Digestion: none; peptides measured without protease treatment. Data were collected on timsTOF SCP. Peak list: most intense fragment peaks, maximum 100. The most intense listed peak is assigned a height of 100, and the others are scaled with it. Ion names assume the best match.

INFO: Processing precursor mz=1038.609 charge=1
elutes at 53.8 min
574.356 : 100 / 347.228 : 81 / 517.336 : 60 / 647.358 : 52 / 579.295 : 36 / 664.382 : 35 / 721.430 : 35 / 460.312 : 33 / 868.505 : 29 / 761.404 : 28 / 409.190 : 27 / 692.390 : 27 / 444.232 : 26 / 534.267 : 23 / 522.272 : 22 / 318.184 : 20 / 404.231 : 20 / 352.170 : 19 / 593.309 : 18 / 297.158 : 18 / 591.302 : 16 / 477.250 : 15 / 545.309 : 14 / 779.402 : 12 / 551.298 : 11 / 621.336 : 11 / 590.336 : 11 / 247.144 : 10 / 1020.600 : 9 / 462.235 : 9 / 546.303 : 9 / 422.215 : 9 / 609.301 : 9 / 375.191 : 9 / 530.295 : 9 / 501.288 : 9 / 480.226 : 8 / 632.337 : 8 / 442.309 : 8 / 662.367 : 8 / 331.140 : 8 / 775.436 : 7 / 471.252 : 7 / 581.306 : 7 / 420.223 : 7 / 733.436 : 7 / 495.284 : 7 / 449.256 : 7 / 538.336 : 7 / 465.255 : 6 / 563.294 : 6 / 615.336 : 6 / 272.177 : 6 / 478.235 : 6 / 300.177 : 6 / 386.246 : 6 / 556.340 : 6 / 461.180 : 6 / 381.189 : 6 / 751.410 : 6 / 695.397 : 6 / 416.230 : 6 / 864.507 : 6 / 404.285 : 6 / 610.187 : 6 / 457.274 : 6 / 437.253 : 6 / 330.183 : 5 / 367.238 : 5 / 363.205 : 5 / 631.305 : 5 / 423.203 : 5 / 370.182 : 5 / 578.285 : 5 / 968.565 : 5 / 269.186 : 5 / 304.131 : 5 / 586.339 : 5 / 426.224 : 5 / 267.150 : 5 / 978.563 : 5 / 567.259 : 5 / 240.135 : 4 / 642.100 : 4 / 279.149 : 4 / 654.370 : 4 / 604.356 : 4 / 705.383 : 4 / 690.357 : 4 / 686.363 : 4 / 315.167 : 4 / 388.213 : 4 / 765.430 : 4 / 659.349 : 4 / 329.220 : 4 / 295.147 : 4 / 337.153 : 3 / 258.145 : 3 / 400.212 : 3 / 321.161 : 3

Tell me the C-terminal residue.
It is lysine (K).

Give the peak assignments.
y6 574.356; y3 347.228; y5 517.336; b6 579.295; a7 664.382; y7 721.430; y4 460.312; y8 868.505; b8-H2O 761.404; internal FFGG 409.190; b7 692.390; b5 522.272; b3 318.184; internal FFG 352.170; b8 779.402; a6 551.298; internal VF 247.144; precursor-H2O 1020.600; y4-H2O 442.309; b4 465.255; y6-H2O 556.340; a8 751.410; a4 437.253; internal FF-CO 267.150; internal GLS-H2O 240.135; internal GGLS 315.167; y3-H2O 329.220; internal FF 295.147; internal GLS 258.145

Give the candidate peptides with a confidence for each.
#1 AVFFGGLSIK (confidence 99%)

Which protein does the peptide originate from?
Spliceosome RNA helicase DDX39B (DDX39B, Q13838), residues 146 to 155.

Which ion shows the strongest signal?
The ion y6 accounts for m/z 574.356: the last 6 residues (GGLSIK), charge 1+.

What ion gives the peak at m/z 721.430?
Peak at m/z 721.430, assigned y7: the last 7 residues (FGGLSIK), charge 1+.